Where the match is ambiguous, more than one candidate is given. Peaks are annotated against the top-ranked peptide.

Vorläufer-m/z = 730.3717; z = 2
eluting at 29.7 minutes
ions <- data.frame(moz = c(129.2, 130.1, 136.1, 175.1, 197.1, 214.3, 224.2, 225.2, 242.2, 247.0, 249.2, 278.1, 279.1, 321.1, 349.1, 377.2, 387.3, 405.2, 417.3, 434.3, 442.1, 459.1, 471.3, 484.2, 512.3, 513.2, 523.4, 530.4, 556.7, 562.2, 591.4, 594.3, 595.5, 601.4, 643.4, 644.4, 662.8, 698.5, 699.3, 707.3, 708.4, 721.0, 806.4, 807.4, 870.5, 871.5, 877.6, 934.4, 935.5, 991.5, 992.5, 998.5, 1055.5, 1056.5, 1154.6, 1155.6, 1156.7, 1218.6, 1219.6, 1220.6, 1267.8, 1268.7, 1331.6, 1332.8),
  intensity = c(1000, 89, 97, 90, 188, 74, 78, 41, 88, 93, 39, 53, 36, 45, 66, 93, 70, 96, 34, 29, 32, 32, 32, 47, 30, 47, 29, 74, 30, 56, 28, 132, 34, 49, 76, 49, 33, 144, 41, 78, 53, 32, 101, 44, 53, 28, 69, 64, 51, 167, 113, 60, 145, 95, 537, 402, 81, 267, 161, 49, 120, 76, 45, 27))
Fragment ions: 175.1 is y1 | 594.3 is y5 | 707.3 is y6 | 870.5 is y7 | 471.3 is y8^2 | 998.5 is y9 | 1055.5 is y10 | 1218.6 is y11 | 1331.6 is y12 | 242.2 is b2 | 405.2 is b3 | 224.2 is b2-H2O | 387.3 is b3-H2O | 1267.8 is b12-H2O | 214.3 is a2 | 434.3 is a4 | 377.2 is a3 or b7^2 | 136.1 is immonium Y | 871.5 is y7+i | 1056.5 is y10+i | 1219.6 is y11+i | 1332.8 is y12+i
Hits:
#1 KIYGGAYIAM[Oxidation]NSR (0.99)
Mods: oxidation on M10; Elemental formula: C64H102N18O19S; Calculated mass: 1458.7289 Da; Error: -0.1 ppm; Explained intensity: 31%; Cleavages seen: 9 of 12; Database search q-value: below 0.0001; Taxon: Mycolicibacterium smegmatis; Precursor neutral mass: 1458.729 Da; Residues the ladder does not order: A9-S12

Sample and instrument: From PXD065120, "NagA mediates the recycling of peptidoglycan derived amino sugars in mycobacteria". Source species: Mycolicibacterium smegmatis. The sample: material: whole cells; medium: Middlebrook 7H9; time: mid-exponential phase (OD600 0.8); genotype: nagA deletion mutant. Digestion was done with trypsin. Which instrument? Orbitrap Fusion. Fragment m/z values are accurate only to about 0.5.